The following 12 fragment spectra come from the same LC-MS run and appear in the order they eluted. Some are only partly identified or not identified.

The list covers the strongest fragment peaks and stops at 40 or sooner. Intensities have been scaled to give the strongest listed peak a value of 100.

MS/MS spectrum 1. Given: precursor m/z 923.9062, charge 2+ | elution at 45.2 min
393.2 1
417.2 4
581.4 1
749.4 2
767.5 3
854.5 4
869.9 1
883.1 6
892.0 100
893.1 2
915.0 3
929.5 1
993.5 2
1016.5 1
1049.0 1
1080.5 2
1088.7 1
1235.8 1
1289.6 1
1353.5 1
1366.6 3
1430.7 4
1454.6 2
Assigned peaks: 417.2 -> y4; 993.5 -> y9; 581.4 -> b3 +(tmt)-YTS; 767.5 -> b4 +W; 854.5 -> b5 +S; 1430.7 -> b10; 915.0 -> p-H2O^2
Top candidate: (tmt)-YTSWSPM(ox)GC(cam)DANGR
Confidence in the match: very likely, 90%
Calculated monoisotopic mass: 1845.7977 Da; Explained intensity: 14%

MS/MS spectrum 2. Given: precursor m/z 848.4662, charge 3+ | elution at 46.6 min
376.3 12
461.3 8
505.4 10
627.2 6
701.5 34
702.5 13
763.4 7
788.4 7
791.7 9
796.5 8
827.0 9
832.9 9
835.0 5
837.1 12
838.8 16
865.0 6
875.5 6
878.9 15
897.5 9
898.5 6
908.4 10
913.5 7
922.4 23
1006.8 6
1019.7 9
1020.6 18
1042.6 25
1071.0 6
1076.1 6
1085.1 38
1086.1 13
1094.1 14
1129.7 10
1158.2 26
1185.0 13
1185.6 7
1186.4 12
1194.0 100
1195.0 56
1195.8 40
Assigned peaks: 376.3 -> y1 +K(tmt); 505.4 -> y2 +E; 701.5 -> y4 +PV; 788.4 -> y5 +S; 875.5 -> y6 +S; 1019.7 -> y8 +GS; 461.3 -> b3 +(tmt)-GSS; 763.4 -> b13^2; 791.7 -> b14^2 +G; 835.0 -> b15^2 +S; 878.9 -> b16^2 +S; 922.4 -> b17^2 +S; 1085.1 -> b20^2 +PVE; 897.5 -> b7-NH3; 702.5 -> y4 iso1; 898.5 -> b7-NH3 iso1
Top candidate: (tmt)-GSSPSIRPIQGSQGSSSPVEK(tmt)
Confidence in the match: very likely, 90%
Calculated monoisotopic mass: 2542.3757 Da; Explained intensity: 33%

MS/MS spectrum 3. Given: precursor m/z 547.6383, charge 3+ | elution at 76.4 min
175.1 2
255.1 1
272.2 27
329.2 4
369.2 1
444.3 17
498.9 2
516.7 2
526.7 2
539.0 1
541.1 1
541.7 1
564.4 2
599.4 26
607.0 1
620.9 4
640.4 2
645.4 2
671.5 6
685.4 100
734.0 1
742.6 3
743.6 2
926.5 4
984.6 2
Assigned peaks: 272.2 -> y5^2; 329.2 -> y6^2 +L; 444.3 -> b6^2
Top candidate: (tmt)-M(ox)HDGTTPLILAAR
Confidence in the match: very likely, 90%
Calculated monoisotopic mass: 1639.8919 Da; Explained intensity: 22%

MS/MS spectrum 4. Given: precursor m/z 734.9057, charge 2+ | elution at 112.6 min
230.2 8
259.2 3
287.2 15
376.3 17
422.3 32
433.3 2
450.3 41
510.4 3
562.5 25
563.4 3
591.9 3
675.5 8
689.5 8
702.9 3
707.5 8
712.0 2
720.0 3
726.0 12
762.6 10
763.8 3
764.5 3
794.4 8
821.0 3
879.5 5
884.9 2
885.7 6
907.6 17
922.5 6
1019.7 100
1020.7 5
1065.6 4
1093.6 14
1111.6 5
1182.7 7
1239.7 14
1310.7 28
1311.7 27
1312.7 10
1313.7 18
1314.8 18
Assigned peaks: 376.3 -> y1 +K(tmt); 562.5 -> y2 +W; 675.5 -> y3 +L; 762.6 -> y4 +S; 922.5 -> y5 +C(cam); 1019.7 -> y6 +P; 510.4 -> y6^2; 1182.7 -> y7 +Y; 591.9 -> y7^2; 287.2 -> b1 +(tmt)-G; 450.3 -> b2 +Y; 707.5 -> b4 +PC(cam); 794.4 -> b5 +S; 907.6 -> b6 +L; 1093.6 -> b7 +W; 433.3 -> b2-NH3; 689.5 -> b4-H2O; 259.2 -> a1; 422.3 -> a2; 879.5 -> a6; 1065.6 -> a7; 726.0 -> p-H2O^2; 563.4 -> y2 iso1; 763.8 -> y4 iso1; 1020.7 -> y6 iso1
Top candidate: (tmt)-GYPC(cam)SLWK(tmt)
Confidence in the match: near certain, 99%
Calculated monoisotopic mass: 1467.7950 Da; Explained intensity: 70%

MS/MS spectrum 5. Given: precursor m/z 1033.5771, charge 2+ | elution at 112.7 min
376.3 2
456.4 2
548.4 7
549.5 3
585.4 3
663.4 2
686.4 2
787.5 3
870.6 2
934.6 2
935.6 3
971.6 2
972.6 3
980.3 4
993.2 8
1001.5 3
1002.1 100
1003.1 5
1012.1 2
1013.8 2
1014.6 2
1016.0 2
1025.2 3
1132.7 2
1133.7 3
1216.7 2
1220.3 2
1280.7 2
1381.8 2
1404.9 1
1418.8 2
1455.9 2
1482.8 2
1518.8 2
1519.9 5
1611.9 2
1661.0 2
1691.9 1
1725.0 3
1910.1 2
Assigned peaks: 376.3 -> y1 +K(tmt); 548.4 -> y3 +TA; 663.4 -> y4 +D; 456.4 -> b2 +(tmt)-IL; 585.4 -> b3 +E; 686.4 -> b4 +T; 787.5 -> b5 +T; 1518.8 -> b12; 549.5 -> y3 iso1
Top candidate: (tmt)-ILETTM(ox)TPTGIDTAK(tmt)
Confidence in the match: very likely, 90%
Calculated monoisotopic mass: 2065.1383 Da; Explained intensity: 13%

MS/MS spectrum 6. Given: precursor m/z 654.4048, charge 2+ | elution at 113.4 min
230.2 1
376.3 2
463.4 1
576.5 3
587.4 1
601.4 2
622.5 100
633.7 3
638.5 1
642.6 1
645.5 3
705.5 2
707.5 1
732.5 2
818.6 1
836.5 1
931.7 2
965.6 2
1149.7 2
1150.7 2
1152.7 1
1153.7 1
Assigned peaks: 376.3 -> y1 +K(tmt); 576.5 -> y3 +SL; 732.5 -> b4; 645.5 -> p-H2O^2
Top candidate: (tmt)-M(ox)LLESLK(tmt)
Confidence in the match: toss-up, 60%
Alternatives: (tmt)-LLM(ox)ESIK(tmt) (long shot, 30%)

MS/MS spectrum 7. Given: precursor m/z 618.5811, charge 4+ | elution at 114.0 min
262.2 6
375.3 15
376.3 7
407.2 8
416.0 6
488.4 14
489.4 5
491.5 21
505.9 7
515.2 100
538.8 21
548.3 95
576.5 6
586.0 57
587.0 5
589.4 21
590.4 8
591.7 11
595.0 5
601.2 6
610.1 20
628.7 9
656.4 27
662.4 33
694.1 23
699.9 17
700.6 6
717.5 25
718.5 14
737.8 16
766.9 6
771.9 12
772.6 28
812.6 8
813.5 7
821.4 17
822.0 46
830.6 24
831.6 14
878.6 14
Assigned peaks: 262.2 -> y2 +SR; 375.3 -> y3 +L; 488.4 -> y4 +L; 589.4 -> y5 +T; 717.5 -> y6 +Q; 830.6 -> y7 +L; 416.0 -> y7^2; 771.9 -> b11^2; 515.2 -> b11^3; 821.4 -> b12^2 +V; 548.3 -> b12^3; 586.0 -> b13^3 +L; 628.7 -> b14^3 +Q; 662.4 -> b15^3 +T; 699.9 -> b16^3 +L; 812.6 -> y7-H2O or b12-H2O^2; 489.4 -> y4 iso1; 590.4 -> y5 iso1; 718.5 -> y6 iso1; 831.6 -> y7 iso1
Top candidate: (tmt)-SYRPTHPDC(cam)QAVLQTLLSR
Confidence in the match: near certain, 99%
Calculated monoisotopic mass: 2470.2954 Da; Explained intensity: 63%

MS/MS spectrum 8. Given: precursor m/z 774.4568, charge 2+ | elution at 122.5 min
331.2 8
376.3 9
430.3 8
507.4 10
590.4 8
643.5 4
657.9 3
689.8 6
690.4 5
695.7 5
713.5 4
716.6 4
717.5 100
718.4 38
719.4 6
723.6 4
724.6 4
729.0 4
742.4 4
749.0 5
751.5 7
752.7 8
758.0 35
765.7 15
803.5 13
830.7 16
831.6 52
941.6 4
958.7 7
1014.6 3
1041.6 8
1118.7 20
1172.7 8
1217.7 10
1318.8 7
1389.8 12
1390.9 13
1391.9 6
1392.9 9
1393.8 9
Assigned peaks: 376.3 -> y1 +K(tmt); 507.4 -> y2 +M; 717.5 -> y4 +PL; 830.7 -> y5 +I; 958.7 -> y6 +Q; 1118.7 -> y7 +C(cam); 1217.7 -> y8 +V; 331.2 -> b1 +(tmt)-T; 430.3 -> b2 +V; 590.4 -> b3 +C(cam); 831.6 -> b5 +QI; 1041.6 -> b7 +PL; 1172.7 -> b8 +M; 941.6 -> y6-NH3; 690.4 -> a4; 803.5 -> a5; 765.7 -> p-H2O^2
Top candidate: (tmt)-TVC(cam)QIPLMK(tmt)
Confidence in the match: near certain, 99%
Calculated monoisotopic mass: 1546.8981 Da; Explained intensity: 60%

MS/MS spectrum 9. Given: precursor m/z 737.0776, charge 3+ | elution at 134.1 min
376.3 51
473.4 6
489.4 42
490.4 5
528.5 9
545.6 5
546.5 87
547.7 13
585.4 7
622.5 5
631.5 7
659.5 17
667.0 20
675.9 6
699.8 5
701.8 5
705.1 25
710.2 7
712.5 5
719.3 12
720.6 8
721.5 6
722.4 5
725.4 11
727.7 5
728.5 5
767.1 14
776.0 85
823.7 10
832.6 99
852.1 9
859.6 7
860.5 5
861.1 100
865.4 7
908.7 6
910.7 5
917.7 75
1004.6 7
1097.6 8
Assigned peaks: 376.3 -> y1 +K(tmt); 489.4 -> y2 +L; 546.5 -> y3 +G; 659.5 -> y4 +I; 859.6 -> y6 +EA; 585.4 -> b3 +(tmt)-ELL; 1004.6 -> b7; 675.9 -> b11^2; 776.0 -> b13^2 +EA; 832.6 -> b14^2 +I; 861.1 -> b15^2 +G; 917.7 -> b16^2 +L; 528.5 -> y3-H2O; 712.5 -> y5-H2O; 631.5 -> b10-H2O^2; 667.0 -> b11-H2O^2; 767.1 -> b13-H2O^2; 823.7 -> b14-H2O^2; 852.1 -> b15-H2O^2; 908.7 -> b16-H2O^2; 490.4 -> y2 iso1; 547.7 -> y3 iso1
Top candidate: (tmt)-ELLM(ox)NGTSSTAEAIGLK(tmt)
Confidence in the match: very likely, 90%
Calculated monoisotopic mass: 2208.2077 Da; Explained intensity: 83%

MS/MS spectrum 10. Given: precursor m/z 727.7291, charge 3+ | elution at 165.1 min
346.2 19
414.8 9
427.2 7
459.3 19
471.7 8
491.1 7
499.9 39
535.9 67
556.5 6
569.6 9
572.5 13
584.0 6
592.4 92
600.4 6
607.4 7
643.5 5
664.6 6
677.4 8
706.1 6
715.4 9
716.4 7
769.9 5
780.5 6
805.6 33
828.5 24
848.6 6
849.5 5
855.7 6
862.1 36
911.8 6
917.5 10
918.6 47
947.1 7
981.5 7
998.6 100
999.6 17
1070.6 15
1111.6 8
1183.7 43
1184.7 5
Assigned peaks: 346.2 -> y3 +GNR; 459.3 -> y4 +L; 572.5 -> y5 +L; 643.5 -> y6 +A; 998.6 -> y9 +PEE; 499.9 -> y9^2; 1111.6 -> y10 +L; 556.5 -> y10^2; 677.4 -> y12^2 +NQ; 855.7 -> y15^2 +QDI; 600.4 -> b3 +(tmt)-EIQ; 715.4 -> b4 +D; 828.5 -> b5 +I; 414.8 -> b5^2; 1070.6 -> b7 +NQ; 535.9 -> b7^2; 1183.7 -> b8 +L; 592.4 -> b8^2; 769.9 -> b11^2 +PEE; 805.6 -> b12^2 +A; 862.1 -> b13^2 +L; 918.6 -> b14^2 +L; 947.1 -> b15^2 +G; 981.5 -> y9-NH3; 999.6 -> y9 iso1; 1184.7 -> b8 iso1
Top candidate: (tmt)-EIQDINQLPEEALLGNR
Confidence in the match: near certain, 99%
Calculated monoisotopic mass: 2180.1640 Da; Explained intensity: 87%

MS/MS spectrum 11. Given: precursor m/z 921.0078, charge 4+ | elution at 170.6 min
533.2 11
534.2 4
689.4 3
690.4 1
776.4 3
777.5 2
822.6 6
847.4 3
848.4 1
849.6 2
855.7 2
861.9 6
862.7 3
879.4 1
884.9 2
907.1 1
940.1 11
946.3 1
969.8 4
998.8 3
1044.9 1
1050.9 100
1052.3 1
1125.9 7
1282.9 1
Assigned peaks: 533.2 -> y4; 689.4 -> y5 +R; 776.4 -> y6 +S; 847.4 -> y7 +A; 534.2 -> y4 iso1; 690.4 -> y5 iso1; 777.5 -> y6 iso1; 848.4 -> y7 iso1
Top candidate: (tmt)-VETPLLLVVNGK(tmt)PQGSSSQAVATVASRPQC(cam)E
Confidence in the match: toss-up, 60%

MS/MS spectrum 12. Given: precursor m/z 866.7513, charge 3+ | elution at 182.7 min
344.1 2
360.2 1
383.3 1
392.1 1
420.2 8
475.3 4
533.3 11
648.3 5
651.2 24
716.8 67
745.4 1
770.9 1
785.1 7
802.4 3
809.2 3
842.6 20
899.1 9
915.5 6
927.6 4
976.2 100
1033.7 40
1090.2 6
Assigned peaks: 785.1 -> y15^2; 842.6 -> y16^2 +D; 899.1 -> y17^2 +L; 927.6 -> y18^2 +G; 976.2 -> y19^2 +P; 651.2 -> y19^3; 1033.7 -> y20^2 +D; 1090.2 -> y21^2 +L; 809.2 -> y23^3 +DM; 420.2 -> b3 +(ac)-MDM; 533.3 -> b4 +L; 648.3 -> b5 +D; 745.4 -> b6 +P; 802.4 -> b7 +G; 915.5 -> b8 +L
Top candidate: (ac)-MDMLDPGLDPAASATAAAAASHDK(tmt)
Confidence in the match: very likely, 90%
Calculated monoisotopic mass: 2597.2304 Da; Explained intensity: 76%

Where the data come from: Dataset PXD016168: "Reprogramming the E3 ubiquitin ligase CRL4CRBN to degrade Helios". The specimen is from Homo sapiens. The sample: run type: fraction series; strain: Jurkat; material: cells; health: T-cell acute lymphoblastic leukemia cell line; time: 4 hours; tmt channels: vehicle (DMSO) x3, ALV1 1 µM, ALV2 1 µM; fraction: 15. Digested with trypsin. How were the spectra acquired? On Orbitrap Fusion Lumos, using CID. Expect fragment mass errors of up to 0.5 m/z.